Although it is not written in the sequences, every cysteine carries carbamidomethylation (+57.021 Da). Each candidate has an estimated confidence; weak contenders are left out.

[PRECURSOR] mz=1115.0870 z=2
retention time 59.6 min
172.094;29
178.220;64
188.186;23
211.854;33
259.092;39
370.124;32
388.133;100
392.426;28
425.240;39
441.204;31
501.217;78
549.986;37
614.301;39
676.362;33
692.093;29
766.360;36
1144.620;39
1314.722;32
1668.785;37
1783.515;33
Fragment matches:
ion	m/z
b2	259.092
b3-H2O	370.124
b3	388.133
b4	501.217
b5	614.301
y11	1144.620
y13	1314.722
Candidates: {"[+42.0106]-TDELLTSLGIGEALVTALNEK": "toss-up"}
Neutral mass: 2228.159 Da

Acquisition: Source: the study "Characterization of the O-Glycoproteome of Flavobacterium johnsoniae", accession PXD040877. The sample under study is from Flavobacterium johnsoniae UW101. Sample details: strain: UW101; material: soluble fraction; extract: SDS-PAGE gel bands, trypsin digest. Digested with trypsin. Analysis was carried out on Orbitrap Fusion Lumos.